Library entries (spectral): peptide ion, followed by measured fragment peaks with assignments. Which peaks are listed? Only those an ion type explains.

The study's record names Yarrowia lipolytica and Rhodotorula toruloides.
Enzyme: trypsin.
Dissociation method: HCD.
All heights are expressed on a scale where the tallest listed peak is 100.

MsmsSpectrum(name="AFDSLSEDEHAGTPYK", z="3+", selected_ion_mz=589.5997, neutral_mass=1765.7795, mz=[120.08, 147.07, 147.11, 191.12, 203.06, 219.11, 263.10, 310.18, 334.14, 407.23, 565.30, 573.75, 608.26, 617.27, 636.33, 673.81, 708.33, 717.33, 765.83, 773.39, 774.84, 848.36, 902.43, 1017.45, 1146.51, 1233.52], intensity=[89, 14, 13, 100, 9, 26, 17, 9, 15, 29, 12, 9, 10, 57, 18, 31, 7, 37, 31, 16, 92, 8, 11, 18, 12, 32], annotation=["Imm-F", "y2-NH3++", "y1+", "a2+", "DS internal", "b2+", "FD internal", "y2+", "b3+", "y3+", "y5+", "y10++", "y11-H2O++", "y11++", "y6+", "y12++", "y13-H2O++", "y13++", "y14-H2O++", "y7+", "y14++", "y15++", "y8+", "y9+", "y10+", "y11+"])
Assignment confidence: high, 99%

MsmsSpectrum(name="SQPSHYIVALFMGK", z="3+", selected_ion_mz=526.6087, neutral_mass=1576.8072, mz=[110.07, 120.08, 188.10, 198.09, 199.07, 204.13, 216.10, 304.14, 322.15, 335.17, 482.24, 485.21, 589.82, 595.33, 598.30, 633.34, 666.36, 672.86, 681.86, 697.37, 700.30, 737.38, 765.43, 813.39, 878.52, 1041.58, 1178.63], intensity=[5, 2, 2, 2, 3, 5, 26, 3, 4, 5, 7, 6, 23, 6, 5, 9, 12, 8, 100, 4, 2, 4, 15, 3, 13, 15, 2], annotation=["Imm-H", "Imm-F", "a2+", "b2-H2O+", "b2-NH3+", "y2+", "b2+", "PSH-H2O internal", "PSH internal", "y3+", "y4+", "PSHY internal", "y10++", "y5+", "PSHYI internal", "y11++", "y6+", "y12-H2O++", "y12++", "PSHYIV internal", "b6+", "y13-NH3++", "y7+", "b7+", "y8+", "y9+", "y10+"])
Assignment confidence: high, 99%

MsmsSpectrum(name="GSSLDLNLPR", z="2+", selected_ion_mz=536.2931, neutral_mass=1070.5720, mz=[117.07, 145.06, 173.13, 175.12, 201.12, 214.08, 255.14, 272.17, 298.14, 316.15, 327.17, 385.26, 420.75, 442.19, 455.26, 460.20, 499.30, 527.29, 555.28, 612.38, 727.41, 840.49, 927.53], intensity=[3, 5, 14, 7, 8, 22, 3, 31, 5, 6, 8, 15, 3, 6, 13, 4, 33, 13, 3, 43, 100, 25, 20], annotation=["a2+", "b2+", "SL-CO internal", "y1+", "SL internal", "b3-H2O+", "y2-NH3+", "y2+", "SLD-H2O internal", "SLD internal", "b4-H2O+", "y3+", "y7++", "b5-H2O+", "y8-H2O++", "b5+", "y4+", "precursor-H2O++", "b6-H2O+", "y5+", "y6+", "y7+", "y8+"])
Assignment confidence: high, 99%